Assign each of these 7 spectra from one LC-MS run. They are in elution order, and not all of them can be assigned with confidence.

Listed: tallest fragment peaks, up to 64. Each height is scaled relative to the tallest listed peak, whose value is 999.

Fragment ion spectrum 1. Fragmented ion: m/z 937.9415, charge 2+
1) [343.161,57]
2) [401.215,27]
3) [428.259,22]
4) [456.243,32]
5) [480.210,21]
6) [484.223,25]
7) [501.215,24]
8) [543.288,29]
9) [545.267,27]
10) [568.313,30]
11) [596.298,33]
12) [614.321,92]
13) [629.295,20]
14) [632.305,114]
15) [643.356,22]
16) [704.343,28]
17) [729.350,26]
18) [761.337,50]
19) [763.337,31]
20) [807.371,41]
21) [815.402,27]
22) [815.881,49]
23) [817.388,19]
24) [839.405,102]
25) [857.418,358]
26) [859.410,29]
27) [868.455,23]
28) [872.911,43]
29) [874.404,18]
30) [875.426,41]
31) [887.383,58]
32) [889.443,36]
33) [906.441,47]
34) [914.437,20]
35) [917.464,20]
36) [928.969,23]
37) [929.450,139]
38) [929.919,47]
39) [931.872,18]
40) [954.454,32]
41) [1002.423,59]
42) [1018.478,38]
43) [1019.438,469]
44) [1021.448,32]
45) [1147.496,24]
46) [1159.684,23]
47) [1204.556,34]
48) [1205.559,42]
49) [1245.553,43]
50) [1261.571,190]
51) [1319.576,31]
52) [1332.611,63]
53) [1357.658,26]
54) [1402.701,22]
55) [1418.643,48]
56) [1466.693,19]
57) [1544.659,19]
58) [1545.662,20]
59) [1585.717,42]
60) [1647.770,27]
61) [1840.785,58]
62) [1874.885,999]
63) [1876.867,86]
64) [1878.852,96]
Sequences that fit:
1) VQDLSAGGQ[+0.9840]GSLTDSGPER (prob. 90%)
Modifications: deamidation on Q9 | Theoretical neutral mass: 1873.8654 Da | Precursor mass error: +1.6 ppm | Intensity explained: 42% | Cleavages seen: 11 of 18
Peak annotations:
1) [343.161,57] "b3"
2) [401.215,27] "y3"
3) [428.259,22] "unassigned"
4) [456.243,32] "b4"
5) [480.210,21] "unassigned"
6) [484.223,25] "unassigned"
7) [501.215,24] "unassigned"
8) [543.288,29] "b5"
9) [545.267,27] "y5"
10) [568.313,30] "unassigned"
11) [596.298,33] "b6-H2O"
12) [614.321,92] "b6"
13) [629.295,20] "unassigned"
14) [632.305,114] "unassigned"
15) [643.356,22] "unassigned"
16) [704.343,28] "unassigned"
17) [729.350,26] "unassigned"
18) [761.337,50] "y7"
19) [763.337,31] "unassigned"
20) [807.371,41] "unassigned"
21) [815.402,27] "unassigned"
22) [815.881,49] "unassigned"
23) [817.388,19] "unassigned"
24) [839.405,102] "b9-H2O"
25) [857.418,358] "unassigned"
26) [859.410,29] "unassigned"
27) [868.455,23] "unassigned"
28) [872.911,43] "unassigned"
29) [874.404,18] "unassigned"
30) [875.426,41] "unassigned"
31) [887.383,58] "unassigned"
32) [889.443,36] "unassigned"
33) [906.441,47] "unassigned"
34) [914.437,20] "b10"
35) [917.464,20] "unassigned"
36) [928.969,23] "unassigned"
37) [929.450,139] "unassigned"
38) [929.919,47] "unassigned"
39) [931.872,18] "unassigned"
40) [954.454,32] "unassigned"
41) [1002.423,59] "unassigned"
42) [1018.478,38] "y10"
43) [1019.438,469] "unassigned"
44) [1021.448,32] "unassigned"
45) [1147.496,24] "unassigned"
46) [1159.684,23] "unassigned"
47) [1204.556,34] "y12"
48) [1205.559,42] "y12 isotope"
49) [1245.553,43] "unassigned"
50) [1261.571,190] "y13"
51) [1319.576,31] "unassigned"
52) [1332.611,63] "y14"
53) [1357.658,26] "unassigned"
54) [1402.701,22] "unassigned"
55) [1418.643,48] "unassigned"
56) [1466.693,19] "unassigned"
57) [1544.659,19] "unassigned"
58) [1545.662,20] "unassigned"
59) [1585.717,42] "unassigned"
60) [1647.770,27] "y17"
61) [1840.785,58] "unassigned"
62) [1874.885,999] "precursor"
63) [1876.867,86] "unassigned"
64) [1878.852,96] "unassigned"

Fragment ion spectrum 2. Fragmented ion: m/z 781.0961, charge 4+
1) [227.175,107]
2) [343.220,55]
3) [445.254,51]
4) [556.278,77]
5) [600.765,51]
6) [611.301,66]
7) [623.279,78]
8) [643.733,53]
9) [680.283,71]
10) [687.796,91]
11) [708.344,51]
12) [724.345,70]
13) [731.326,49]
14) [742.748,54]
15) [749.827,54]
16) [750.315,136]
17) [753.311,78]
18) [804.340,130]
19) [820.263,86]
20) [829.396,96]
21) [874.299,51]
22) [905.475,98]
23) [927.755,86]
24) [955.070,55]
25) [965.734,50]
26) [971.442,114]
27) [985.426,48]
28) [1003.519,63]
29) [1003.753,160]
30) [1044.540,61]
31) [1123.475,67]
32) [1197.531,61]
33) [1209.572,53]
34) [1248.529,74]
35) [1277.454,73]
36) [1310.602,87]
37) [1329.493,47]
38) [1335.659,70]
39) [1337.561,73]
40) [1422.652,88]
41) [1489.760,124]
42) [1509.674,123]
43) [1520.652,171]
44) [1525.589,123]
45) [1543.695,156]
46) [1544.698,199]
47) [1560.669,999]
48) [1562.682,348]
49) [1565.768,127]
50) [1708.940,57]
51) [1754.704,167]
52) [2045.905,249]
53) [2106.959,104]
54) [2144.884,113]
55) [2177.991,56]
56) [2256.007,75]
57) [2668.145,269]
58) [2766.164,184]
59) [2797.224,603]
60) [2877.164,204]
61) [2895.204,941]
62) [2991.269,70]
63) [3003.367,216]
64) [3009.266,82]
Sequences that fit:
1) LLEGEDAHLSSSQFSSGSQSSRDVTS[+79.9663]SSR (prob. 15%)
2) LLEGEDAHLSSSQFSSGS[+79.9663]QSSRDVTSSSR (prob. 10%)
3) LLEGEDAHLSSSQFSSGSQSSRDVTSS[+79.9663]SR (prob. 10%)
4) LLEGEDAHLSSSQFSSGSQSSRDVTSSS[+79.9663]R (prob. 10%)
These differ only in where the modification sits.
Peak annotations, assuming the first:
1) [227.175,107] "b2"
2) [343.220,55] "unassigned"
3) [445.254,51] "unassigned"
4) [556.278,77] "unassigned"
5) [600.765,51] "unassigned"
6) [611.301,66] "b12-H2O^2+"
7) [623.279,78] "unassigned"
8) [643.733,53] "unassigned"
9) [680.283,71] "y12-NH3^2+"
10) [687.796,91] "unassigned"
11) [708.344,51] "unassigned"
12) [724.345,70] "unassigned"
13) [731.326,49] "unassigned"
14) [742.748,54] "unassigned"
15) [749.827,54] "unassigned"
16) [750.315,136] "unassigned"
17) [753.311,78] "unassigned"
18) [804.340,130] "y15^2+"
19) [820.263,86] "unassigned"
20) [829.396,96] "unassigned"
21) [874.299,51] "unassigned"
22) [905.475,98] "unassigned"
23) [927.755,86] "unassigned"
24) [955.070,55] "unassigned"
25) [965.734,50] "y27^3+"
26) [971.442,114] "unassigned"
27) [985.426,48] "y18^2+"
28) [1003.519,63] "unassigned"
29) [1003.753,160] "unassigned"
30) [1044.540,61] "unassigned"
31) [1123.475,67] "unassigned"
32) [1197.531,61] "y22^2+"
33) [1209.572,53] "unassigned"
34) [1248.529,74] "unassigned"
35) [1277.454,73] "unassigned"
36) [1310.602,87] "unassigned"
37) [1329.493,47] "unassigned"
38) [1335.659,70] "unassigned"
39) [1337.561,73] "unassigned"
40) [1422.652,88] "y14-H3PO4"
41) [1489.760,124] "unassigned"
42) [1509.674,123] "y15-H3PO4"
43) [1520.652,171] "y14"
44) [1525.589,123] "unassigned"
45) [1543.695,156] "unassigned"
46) [1544.698,199] "unassigned"
47) [1560.669,999] "unassigned"
48) [1562.682,348] "unassigned"
49) [1565.768,127] "unassigned"
50) [1708.940,57] "unassigned"
51) [1754.704,167] "y16"
52) [2045.905,249] "y20-H3PO4"
53) [2106.959,104] "unassigned"
54) [2144.884,113] "unassigned"
55) [2177.991,56] "unassigned"
56) [2256.007,75] "unassigned"
57) [2668.145,269] "y26-H3PO4"
58) [2766.164,184] "y26"
59) [2797.224,603] "y27-H3PO4"
60) [2877.164,204] "y27-H2O"
61) [2895.204,941] "y27"
62) [2991.269,70] "y28-NH3"
63) [3003.367,216] "unassigned"
64) [3009.266,82] "unassigned"

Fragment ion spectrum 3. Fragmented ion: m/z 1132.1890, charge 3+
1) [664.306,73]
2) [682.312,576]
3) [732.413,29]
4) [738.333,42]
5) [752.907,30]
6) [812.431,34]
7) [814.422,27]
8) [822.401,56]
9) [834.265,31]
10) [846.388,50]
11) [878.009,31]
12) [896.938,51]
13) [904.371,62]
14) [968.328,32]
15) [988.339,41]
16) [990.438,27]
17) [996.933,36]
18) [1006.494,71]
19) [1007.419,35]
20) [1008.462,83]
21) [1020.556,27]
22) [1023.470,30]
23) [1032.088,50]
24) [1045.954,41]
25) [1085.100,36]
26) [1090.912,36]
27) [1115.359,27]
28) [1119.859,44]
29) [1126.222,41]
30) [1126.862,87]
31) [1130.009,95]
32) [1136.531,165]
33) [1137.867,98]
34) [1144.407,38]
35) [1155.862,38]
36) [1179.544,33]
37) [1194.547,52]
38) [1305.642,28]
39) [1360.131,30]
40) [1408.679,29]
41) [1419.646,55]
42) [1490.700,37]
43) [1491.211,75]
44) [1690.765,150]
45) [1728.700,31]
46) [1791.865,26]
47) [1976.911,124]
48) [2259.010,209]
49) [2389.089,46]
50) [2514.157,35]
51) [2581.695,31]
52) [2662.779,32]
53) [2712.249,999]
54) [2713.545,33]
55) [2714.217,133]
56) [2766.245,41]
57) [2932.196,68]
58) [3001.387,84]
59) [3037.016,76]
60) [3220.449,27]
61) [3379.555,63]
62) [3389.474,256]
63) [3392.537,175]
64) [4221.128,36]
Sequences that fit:
1) GGQGDPAVPTQQPADPSTPEQQN[+0.9840]SPSGSEQFVR (prob. 65%)
2) GGQGDPAVPTQQPADPSTPEQQ[+0.9840]NSPSGSEQFVR (prob. 10%)
3) GGQGDPAVPTQQPADPSTPEQ[+0.9840]QNSPSGSEQFVR (prob. 10%)
These differ only in where the modification sits.
Peak annotations, assuming the first:
1) [664.306,73] "b8-H2O"
2) [682.312,576] "b8"
3) [732.413,29] "unassigned"
4) [738.333,42] "unassigned"
5) [752.907,30] "unassigned"
6) [812.431,34] "unassigned"
7) [814.422,27] "unassigned"
8) [822.401,56] "y7"
9) [834.265,31] "unassigned"
10) [846.388,50] "unassigned"
11) [878.009,31] "unassigned"
12) [896.938,51] "unassigned"
13) [904.371,62] "unassigned"
14) [968.328,32] "unassigned"
15) [988.339,41] "unassigned"
16) [990.438,27] "unassigned"
17) [996.933,36] "unassigned"
18) [1006.494,71] "y9"
19) [1007.419,35] "unassigned"
20) [1008.462,83] "b11"
21) [1020.556,27] "unassigned"
22) [1023.470,30] "unassigned"
23) [1032.088,50] "unassigned"
24) [1045.954,41] "y19^2+"
25) [1085.100,36] "unassigned"
26) [1090.912,36] "unassigned"
27) [1115.359,27] "unassigned"
28) [1119.859,44] "unassigned"
29) [1126.222,41] "unassigned"
30) [1126.862,87] "unassigned"
31) [1130.009,95] "y21^2+"
32) [1136.531,165] "b12"
33) [1137.867,98] "unassigned"
34) [1144.407,38] "unassigned"
35) [1155.862,38] "unassigned"
36) [1179.544,33] "unassigned"
37) [1194.547,52] "unassigned"
38) [1305.642,28] "unassigned"
39) [1360.131,30] "unassigned"
40) [1408.679,29] "unassigned"
41) [1419.646,55] "b15"
42) [1490.700,37] "y28^2+"
43) [1491.211,75] "y28^2+ isotope"
44) [1690.765,150] "y15"
45) [1728.700,31] "unassigned"
46) [1791.865,26] "unassigned"
47) [1976.911,124] "unassigned"
48) [2259.010,209] "y21"
49) [2389.089,46] "unassigned"
50) [2514.157,35] "unassigned"
51) [2581.695,31] "unassigned"
52) [2662.779,32] "unassigned"
53) [2712.249,999] "unassigned"
54) [2713.545,33] "unassigned"
55) [2714.217,133] "unassigned"
56) [2766.245,41] "unassigned"
57) [2932.196,68] "unassigned"
58) [3001.387,84] "unassigned"
59) [3037.016,76] "unassigned"
60) [3220.449,27] "b32"
61) [3379.555,63] "unassigned"
62) [3389.474,256] "unassigned"
63) [3392.537,175] "unassigned"
64) [4221.128,36] "unassigned"

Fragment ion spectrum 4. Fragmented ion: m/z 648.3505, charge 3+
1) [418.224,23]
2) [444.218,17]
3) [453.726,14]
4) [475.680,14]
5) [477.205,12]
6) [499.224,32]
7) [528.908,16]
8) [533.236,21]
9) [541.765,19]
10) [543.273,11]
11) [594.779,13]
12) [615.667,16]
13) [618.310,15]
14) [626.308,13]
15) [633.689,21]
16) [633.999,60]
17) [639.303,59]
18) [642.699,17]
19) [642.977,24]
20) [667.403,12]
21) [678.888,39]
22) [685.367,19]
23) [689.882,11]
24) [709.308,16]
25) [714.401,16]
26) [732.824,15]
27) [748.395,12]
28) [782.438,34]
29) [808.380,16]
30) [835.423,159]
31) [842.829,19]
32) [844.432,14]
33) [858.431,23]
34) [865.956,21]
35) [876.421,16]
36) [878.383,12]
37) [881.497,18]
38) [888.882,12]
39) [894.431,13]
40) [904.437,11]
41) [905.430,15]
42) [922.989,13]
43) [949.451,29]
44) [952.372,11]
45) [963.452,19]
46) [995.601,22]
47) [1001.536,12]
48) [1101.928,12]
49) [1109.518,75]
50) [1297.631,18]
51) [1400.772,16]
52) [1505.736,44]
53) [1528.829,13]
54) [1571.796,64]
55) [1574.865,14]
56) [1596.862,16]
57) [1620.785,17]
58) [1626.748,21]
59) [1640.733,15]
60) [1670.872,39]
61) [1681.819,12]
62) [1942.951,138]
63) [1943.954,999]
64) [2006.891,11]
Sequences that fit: unidentified

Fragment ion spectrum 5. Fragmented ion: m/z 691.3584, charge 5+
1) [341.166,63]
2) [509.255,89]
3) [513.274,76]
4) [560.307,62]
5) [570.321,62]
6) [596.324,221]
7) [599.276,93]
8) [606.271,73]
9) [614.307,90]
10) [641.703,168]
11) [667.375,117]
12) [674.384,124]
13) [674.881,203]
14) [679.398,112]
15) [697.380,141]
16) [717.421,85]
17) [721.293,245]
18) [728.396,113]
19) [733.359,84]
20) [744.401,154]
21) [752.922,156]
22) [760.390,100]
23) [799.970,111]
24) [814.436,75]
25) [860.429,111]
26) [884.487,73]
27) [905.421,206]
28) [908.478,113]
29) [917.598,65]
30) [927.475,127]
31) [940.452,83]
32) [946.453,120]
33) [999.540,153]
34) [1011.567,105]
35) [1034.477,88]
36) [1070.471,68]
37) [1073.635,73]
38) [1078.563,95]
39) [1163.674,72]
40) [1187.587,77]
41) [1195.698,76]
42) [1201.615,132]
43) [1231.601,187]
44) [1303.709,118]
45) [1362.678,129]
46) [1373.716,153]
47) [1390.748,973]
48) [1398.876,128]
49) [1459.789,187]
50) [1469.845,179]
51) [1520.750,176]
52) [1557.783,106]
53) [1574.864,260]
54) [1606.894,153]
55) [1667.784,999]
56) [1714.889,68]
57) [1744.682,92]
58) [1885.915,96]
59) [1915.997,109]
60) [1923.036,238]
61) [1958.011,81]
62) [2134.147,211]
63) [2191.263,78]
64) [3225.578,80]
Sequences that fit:
1) KVADALTNAVAHVDDM[+15.9949]PNALSALSDLHAHK[+43.0058]LR (prob. 30%)
Peak annotations:
1) [341.166,63] "unassigned"
2) [509.255,89] "unassigned"
3) [513.274,76] "unassigned"
4) [560.307,62] "y9^2+"
5) [570.321,62] "unassigned"
6) [596.324,221] "b12^2+"
7) [599.276,93] "unassigned"
8) [606.271,73] "unassigned"
9) [614.307,90] "unassigned"
10) [641.703,168] "unassigned"
11) [667.375,117] "unassigned"
12) [674.384,124] "unassigned"
13) [674.881,203] "unassigned"
14) [679.398,112] "unassigned"
15) [697.380,141] "unassigned"
16) [717.421,85] "unassigned"
17) [721.293,245] "unassigned"
18) [728.396,113] "unassigned"
19) [733.359,84] "unassigned"
20) [744.401,154] "unassigned"
21) [752.922,156] "unassigned"
22) [760.390,100] "unassigned"
23) [799.970,111] "unassigned"
24) [814.436,75] "unassigned"
25) [860.429,111] "unassigned"
26) [884.487,73] "b9"
27) [905.421,206] "unassigned"
28) [908.478,113] "unassigned"
29) [917.598,65] "unassigned"
30) [927.475,127] "unassigned"
31) [940.452,83] "unassigned"
32) [946.453,120] "unassigned"
33) [999.540,153] "unassigned"
34) [1011.567,105] "unassigned"
35) [1034.477,88] "unassigned"
36) [1070.471,68] "unassigned"
37) [1073.635,73] "unassigned"
38) [1078.563,95] "unassigned"
39) [1163.674,72] "unassigned"
40) [1187.587,77] "unassigned"
41) [1195.698,76] "unassigned"
42) [1201.615,132] "unassigned"
43) [1231.601,187] "unassigned"
44) [1303.709,118] "y11"
45) [1362.678,129] "unassigned"
46) [1373.716,153] "y12-NH3"
47) [1390.748,973] "y12"
48) [1398.876,128] "unassigned"
49) [1459.789,187] "unassigned"
50) [1469.845,179] "unassigned"
51) [1520.750,176] "b15"
52) [1557.783,106] "unassigned"
53) [1574.864,260] "y14"
54) [1606.894,153] "unassigned"
55) [1667.784,999] "b16"
56) [1714.889,68] "unassigned"
57) [1744.682,92] "unassigned"
58) [1885.915,96] "b19-CH4SO"
59) [1915.997,109] "y17-NH3"
60) [1923.036,238] "unassigned"
61) [1958.011,81] "unassigned"
62) [2134.147,211] "unassigned"
63) [2191.263,78] "unassigned"
64) [3225.578,80] "y30"

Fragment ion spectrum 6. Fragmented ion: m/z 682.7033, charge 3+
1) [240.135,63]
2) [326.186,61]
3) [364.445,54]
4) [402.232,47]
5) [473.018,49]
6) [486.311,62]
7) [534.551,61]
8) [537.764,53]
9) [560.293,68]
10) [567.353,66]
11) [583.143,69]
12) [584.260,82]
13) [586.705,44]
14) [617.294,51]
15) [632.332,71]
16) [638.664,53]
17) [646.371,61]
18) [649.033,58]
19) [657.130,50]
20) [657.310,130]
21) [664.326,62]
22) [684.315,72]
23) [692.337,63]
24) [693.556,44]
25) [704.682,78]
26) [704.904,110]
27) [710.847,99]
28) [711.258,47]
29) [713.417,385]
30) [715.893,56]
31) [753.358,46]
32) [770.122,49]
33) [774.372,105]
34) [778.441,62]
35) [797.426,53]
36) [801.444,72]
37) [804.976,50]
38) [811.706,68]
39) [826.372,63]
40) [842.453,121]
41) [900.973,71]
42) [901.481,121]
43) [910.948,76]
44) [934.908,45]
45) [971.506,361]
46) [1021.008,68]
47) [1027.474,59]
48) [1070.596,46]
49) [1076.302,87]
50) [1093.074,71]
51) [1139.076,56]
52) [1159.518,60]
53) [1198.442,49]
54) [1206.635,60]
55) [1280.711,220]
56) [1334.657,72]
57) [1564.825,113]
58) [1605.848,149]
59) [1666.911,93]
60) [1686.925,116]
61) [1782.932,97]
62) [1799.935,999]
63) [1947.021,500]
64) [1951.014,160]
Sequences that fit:
1) VFDEFKPLVEEPQN[+0.9840]LIK (prob. 80%)
2) VFDEFKPLVEEPQ[+0.9840]NLIK (prob. 20%)
These differ only in where the modification sits.
Peak annotations, assuming the first:
1) [240.135,63] "unassigned"
2) [326.186,61] "unassigned"
3) [364.445,54] "unassigned"
4) [402.232,47] "unassigned"
5) [473.018,49] "unassigned"
6) [486.311,62] "unassigned"
7) [534.551,61] "unassigned"
8) [537.764,53] "unassigned"
9) [560.293,68] "unassigned"
10) [567.353,66] "unassigned"
11) [583.143,69] "unassigned"
12) [584.260,82] "unassigned"
13) [586.705,44] "unassigned"
14) [617.294,51] "unassigned"
15) [632.332,71] "unassigned"
16) [638.664,53] "unassigned"
17) [646.371,61] "unassigned"
18) [649.033,58] "unassigned"
19) [657.130,50] "unassigned"
20) [657.310,130] "unassigned"
21) [664.326,62] "unassigned"
22) [684.315,72] "unassigned"
23) [692.337,63] "unassigned"
24) [693.556,44] "unassigned"
25) [704.682,78] "unassigned"
26) [704.904,110] "y12^2+"
27) [710.847,99] "unassigned"
28) [711.258,47] "unassigned"
29) [713.417,385] "y6"
30) [715.893,56] "unassigned"
31) [753.358,46] "unassigned"
32) [770.122,49] "unassigned"
33) [774.372,105] "unassigned"
34) [778.441,62] "y13^2+"
35) [797.426,53] "unassigned"
36) [801.444,72] "unassigned"
37) [804.976,50] "unassigned"
38) [811.706,68] "unassigned"
39) [826.372,63] "unassigned"
40) [842.453,121] "y7"
41) [900.973,71] "unassigned"
42) [901.481,121] "unassigned"
43) [910.948,76] "unassigned"
44) [934.908,45] "unassigned"
45) [971.506,361] "y8"
46) [1021.008,68] "unassigned"
47) [1027.474,59] "unassigned"
48) [1070.596,46] "unassigned"
49) [1076.302,87] "unassigned"
50) [1093.074,71] "unassigned"
51) [1139.076,56] "unassigned"
52) [1159.518,60] "unassigned"
53) [1198.442,49] "unassigned"
54) [1206.635,60] "unassigned"
55) [1280.711,220] "y11"
56) [1334.657,72] "unassigned"
57) [1564.825,113] "unassigned"
58) [1605.848,149] "unassigned"
59) [1666.911,93] "y14-H2O"
60) [1686.925,116] "unassigned"
61) [1782.932,97] "y15-NH3"
62) [1799.935,999] "y15"
63) [1947.021,500] "y16"
64) [1951.014,160] "unassigned"

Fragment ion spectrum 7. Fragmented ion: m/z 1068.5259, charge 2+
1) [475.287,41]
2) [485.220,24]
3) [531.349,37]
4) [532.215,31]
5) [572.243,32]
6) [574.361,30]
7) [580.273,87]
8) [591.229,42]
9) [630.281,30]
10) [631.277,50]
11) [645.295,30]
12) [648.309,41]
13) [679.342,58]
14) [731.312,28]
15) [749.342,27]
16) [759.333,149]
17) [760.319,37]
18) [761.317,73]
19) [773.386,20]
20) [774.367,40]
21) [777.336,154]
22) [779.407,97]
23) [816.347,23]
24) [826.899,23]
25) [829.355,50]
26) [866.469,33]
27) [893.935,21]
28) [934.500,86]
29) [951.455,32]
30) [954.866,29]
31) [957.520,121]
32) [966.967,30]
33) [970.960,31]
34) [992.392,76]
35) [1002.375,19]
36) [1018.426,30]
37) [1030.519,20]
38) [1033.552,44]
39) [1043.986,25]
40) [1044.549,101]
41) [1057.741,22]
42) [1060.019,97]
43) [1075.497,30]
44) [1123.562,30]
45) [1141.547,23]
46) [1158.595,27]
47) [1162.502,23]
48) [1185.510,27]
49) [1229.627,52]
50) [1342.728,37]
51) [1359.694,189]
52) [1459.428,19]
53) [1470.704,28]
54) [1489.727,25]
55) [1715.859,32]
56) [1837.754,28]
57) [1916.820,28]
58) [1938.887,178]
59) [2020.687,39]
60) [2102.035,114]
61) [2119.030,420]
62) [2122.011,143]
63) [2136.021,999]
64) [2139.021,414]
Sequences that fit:
1) GM[+31.9898]SLNLEPDNVGVVVFGNDK (prob. 35%)
Peak annotations:
1) [475.287,41] "unassigned"
2) [485.220,24] "unassigned"
3) [531.349,37] "unassigned"
4) [532.215,31] "unassigned"
5) [572.243,32] "unassigned"
6) [574.361,30] "unassigned"
7) [580.273,87] "y5"
8) [591.229,42] "unassigned"
9) [630.281,30] "unassigned"
10) [631.277,50] "b6-NH3"
11) [645.295,30] "unassigned"
12) [648.309,41] "b6"
13) [679.342,58] "y6"
14) [731.312,28] "unassigned"
15) [749.342,27] "unassigned"
16) [759.333,149] "b7-H2O"
17) [760.319,37] "b7-NH3"
18) [761.317,73] "unassigned"
19) [773.386,20] "unassigned"
20) [774.367,40] "unassigned"
21) [777.336,154] "unassigned"
22) [779.407,97] "unassigned"
23) [816.347,23] "unassigned"
24) [826.899,23] "unassigned"
25) [829.355,50] "unassigned"
26) [866.469,33] "unassigned"
27) [893.935,21] "unassigned"
28) [934.500,86] "y9"
29) [951.455,32] "unassigned"
30) [954.866,29] "unassigned"
31) [957.520,121] "unassigned"
32) [966.967,30] "unassigned"
33) [970.960,31] "unassigned"
34) [992.392,76] "unassigned"
35) [1002.375,19] "unassigned"
36) [1018.426,30] "unassigned"
37) [1030.519,20] "unassigned"
38) [1033.552,44] "unassigned"
39) [1043.986,25] "unassigned"
40) [1044.549,101] "unassigned"
41) [1057.741,22] "unassigned"
42) [1060.019,97] "unassigned"
43) [1075.497,30] "unassigned"
44) [1123.562,30] "unassigned"
45) [1141.547,23] "unassigned"
46) [1158.595,27] "unassigned"
47) [1162.502,23] "unassigned"
48) [1185.510,27] "b11-NH3"
49) [1229.627,52] "unassigned"
50) [1342.728,37] "unassigned"
51) [1359.694,189] "y13"
52) [1459.428,19] "unassigned"
53) [1470.704,28] "unassigned"
54) [1489.727,25] "unassigned"
55) [1715.859,32] "y16"
56) [1837.754,28] "unassigned"
57) [1916.820,28] "unassigned"
58) [1938.887,178] "unassigned"
59) [2020.687,39] "unassigned"
60) [2102.035,114] "unassigned"
61) [2119.030,420] "unassigned"
62) [2122.011,143] "unassigned"
63) [2136.021,999] "precursor"
64) [2139.021,414] "unassigned"

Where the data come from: The sample analysed here came from Homo sapiens. Experimental condition: material: esophageal biopsy. Protease for the digest: trypsin. The data come from timsTOF Pro 2.